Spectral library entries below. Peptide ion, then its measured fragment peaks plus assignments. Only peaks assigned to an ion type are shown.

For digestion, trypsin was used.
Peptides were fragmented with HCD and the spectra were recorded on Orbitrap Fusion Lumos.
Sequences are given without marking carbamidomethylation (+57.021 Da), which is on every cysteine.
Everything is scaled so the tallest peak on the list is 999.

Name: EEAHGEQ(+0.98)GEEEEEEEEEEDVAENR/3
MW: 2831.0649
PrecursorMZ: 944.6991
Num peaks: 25
259.093 381 b2
289.163 343 y2
388.136 264 internal EEE
418.206 482 y3
489.243 999 y4
588.311 274 y5
678.250 196 b12++
703.339 475 y6
742.771 275 b13++
807.293 310 b14++
832.381 620 y7
871.816 414 b15++
938.701 189 p-H2O+++
961.425 644 y8
1000.860 335 b17++
1065.379 225 b18++
1090.469 484 y9
1097.404 180 b10
1122.893 422 b19++
1172.425 263 b20++
1219.511 288 y10
1226.446 220 b11
1348.555 169 y11
1355.490 245 b12
1484.536 239 b13
Chance of being right: 90%